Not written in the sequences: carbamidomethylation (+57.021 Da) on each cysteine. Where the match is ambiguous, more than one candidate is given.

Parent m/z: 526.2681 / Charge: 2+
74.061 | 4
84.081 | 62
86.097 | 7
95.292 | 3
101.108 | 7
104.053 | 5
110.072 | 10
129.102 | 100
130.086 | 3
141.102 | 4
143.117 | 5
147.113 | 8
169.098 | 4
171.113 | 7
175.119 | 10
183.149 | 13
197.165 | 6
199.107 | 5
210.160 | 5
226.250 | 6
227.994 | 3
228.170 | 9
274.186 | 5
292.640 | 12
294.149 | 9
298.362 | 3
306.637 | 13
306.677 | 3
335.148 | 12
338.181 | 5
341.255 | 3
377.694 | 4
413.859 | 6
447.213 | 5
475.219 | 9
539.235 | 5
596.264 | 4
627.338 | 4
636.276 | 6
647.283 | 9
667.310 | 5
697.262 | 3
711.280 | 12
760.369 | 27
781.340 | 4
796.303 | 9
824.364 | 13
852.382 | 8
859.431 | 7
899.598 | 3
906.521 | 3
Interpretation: KVIGDNMM(+15.99)K 0.90; or KVIGDNM(+15.99)MK 0.05
Too few site-determining ions to place the modification firmly.
Modified residues: oxidation on M8 | Elemental formula: C43H78N12O14S2 | Mass error: +1.4 ppm | Share of listed intensity explained: 60% | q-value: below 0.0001 | Protein match: Dihydrolipoamide acetyltransferase component of pyruvate dehydrogenase complex (sucB, A0ABY6I6W8) | Species: Streptomyces peucetius | Order taken from the database: K1-V2, G4-D5
Peaks accounted for (first sequence):
129.102	y1-18
84.081	immonium K-17
760.369	y7-64
824.364	y7
711.280	y6
647.283	y6-64
294.149	y2
228.170	b2
147.113	y1
859.431	y8-64
101.108	a1
86.097	immonium L/I
210.160	b2-18
539.235	y4
104.053	immonium M
627.338	b6
130.086	y1-17
341.255	b3

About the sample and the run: This one is from Streptomyces peucetius subsp. caesius. Proteins were cut into peptides with trypsin. Instrument: Q Exactive HF (fragmentation by HCD).